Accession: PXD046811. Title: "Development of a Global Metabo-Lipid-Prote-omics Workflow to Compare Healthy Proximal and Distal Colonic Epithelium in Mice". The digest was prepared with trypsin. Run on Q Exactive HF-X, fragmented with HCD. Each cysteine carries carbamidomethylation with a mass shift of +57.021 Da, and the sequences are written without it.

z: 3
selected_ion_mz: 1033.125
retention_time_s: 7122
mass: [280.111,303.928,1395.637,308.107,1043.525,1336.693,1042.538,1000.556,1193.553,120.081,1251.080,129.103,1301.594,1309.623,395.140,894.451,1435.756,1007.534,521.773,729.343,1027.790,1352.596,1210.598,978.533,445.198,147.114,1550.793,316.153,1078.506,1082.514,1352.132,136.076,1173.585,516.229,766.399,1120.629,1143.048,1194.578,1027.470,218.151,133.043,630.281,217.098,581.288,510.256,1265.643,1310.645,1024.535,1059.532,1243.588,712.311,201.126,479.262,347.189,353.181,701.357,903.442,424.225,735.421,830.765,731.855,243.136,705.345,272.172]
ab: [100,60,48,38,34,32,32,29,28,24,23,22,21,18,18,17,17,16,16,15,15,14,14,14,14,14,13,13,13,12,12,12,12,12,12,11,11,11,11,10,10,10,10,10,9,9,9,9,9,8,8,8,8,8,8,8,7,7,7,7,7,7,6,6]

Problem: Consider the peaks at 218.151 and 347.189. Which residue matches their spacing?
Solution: That is a gap of 129.038, so it matches glutamate (E) (residue mass 129.043).

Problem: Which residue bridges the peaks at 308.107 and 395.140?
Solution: The gap equals 87.033 and corresponds to serine (S), which has a residue mass of 87.032.

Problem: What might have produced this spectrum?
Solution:
#1 CFSTTDTECDLTDEIVKDVTWAYEAK, 99%

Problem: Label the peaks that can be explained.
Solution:
ion	m/z
a2	280.111
y24²⁺	1395.637
b2	308.107
y20²⁺	1193.553
imm. F	120.081
y21²⁺	1251.080
y1-H2O	129.103
y22²⁺	1301.594
b3	395.140
y10	1210.598
y1	147.114
internal DVT	316.153
y18²⁺	1078.506
y9	1082.514
y23²⁺	1352.132
imm. Y	136.076
y19²⁺	1143.048
prec-NH3³⁺	1027.470
y2	218.151
a1	133.043
y5	581.288
y4	510.256
y2-NH3	201.126
y3	347.189
internal EI	243.136

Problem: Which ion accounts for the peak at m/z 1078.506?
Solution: m/z 1078.506: y18²⁺, the last 18 residues (CDLTDEIVKDVTWAYEAK), charge 2+.

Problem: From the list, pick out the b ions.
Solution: b2 and b3.

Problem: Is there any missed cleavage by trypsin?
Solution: 1 (after K17).

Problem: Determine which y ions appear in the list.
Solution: y1, y2, y3, y4, y5, y9, y10, y18, y19, y20, y21, y22, y23 and y24.